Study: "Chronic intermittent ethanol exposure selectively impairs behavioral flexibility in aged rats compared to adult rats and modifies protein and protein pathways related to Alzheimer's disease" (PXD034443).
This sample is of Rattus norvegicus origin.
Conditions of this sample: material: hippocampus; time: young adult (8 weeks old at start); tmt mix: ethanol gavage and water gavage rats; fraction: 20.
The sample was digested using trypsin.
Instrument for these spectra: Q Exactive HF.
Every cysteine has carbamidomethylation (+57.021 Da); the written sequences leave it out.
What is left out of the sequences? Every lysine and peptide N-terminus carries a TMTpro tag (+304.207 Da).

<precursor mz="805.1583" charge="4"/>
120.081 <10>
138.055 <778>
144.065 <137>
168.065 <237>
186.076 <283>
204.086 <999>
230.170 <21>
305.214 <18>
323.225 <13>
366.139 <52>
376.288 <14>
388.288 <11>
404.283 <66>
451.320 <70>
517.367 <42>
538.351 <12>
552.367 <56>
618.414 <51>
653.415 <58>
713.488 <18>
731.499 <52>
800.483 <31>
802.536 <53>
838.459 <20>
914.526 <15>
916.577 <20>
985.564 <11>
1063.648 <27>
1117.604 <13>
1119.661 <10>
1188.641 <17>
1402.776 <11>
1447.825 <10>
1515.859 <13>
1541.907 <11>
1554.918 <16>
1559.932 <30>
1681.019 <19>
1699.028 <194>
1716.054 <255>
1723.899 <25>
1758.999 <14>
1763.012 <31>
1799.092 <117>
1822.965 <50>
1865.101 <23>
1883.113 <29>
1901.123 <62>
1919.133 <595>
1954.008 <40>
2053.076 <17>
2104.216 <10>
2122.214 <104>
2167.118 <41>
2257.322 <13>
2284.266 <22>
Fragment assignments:
120.081: immonium F
138.055: HexNAc fragment
144.065: HexNAc fragment
168.065: HexNAc-2H2O
186.076: HexNAc-H2O
204.086: HexNAc
305.214: tag ion
366.139: HexHexNAc
376.288: a1
404.283: b1
451.320: y1
517.367: b2
552.367: y2
618.414: b3
653.415: y3
713.488: b4-H2O
731.499: b4
800.483: y4
802.536: b5
914.526: y5
916.577: b6
985.564: y6
1063.648: b7
1716.054: Y0
1919.133: Y1
2122.214: Y2
2284.266: Y3
Interpretation: VLTLAN[Glycan:HexNAc5Hex3]FTTK
Probability correct: 90%
Alternative assignments: none close
Formula: C125[13C]14H231N19[15N]4O61 | Mass error: +0.3 ppm | Bonds covered: 9 of 9 | Source protein: Thy-1 membrane glycoprotein (Thy1, P01830) | Organism: Rattus norvegicus | Measured neutral mass: 3216.604 Da | Order not shown by the fragments: none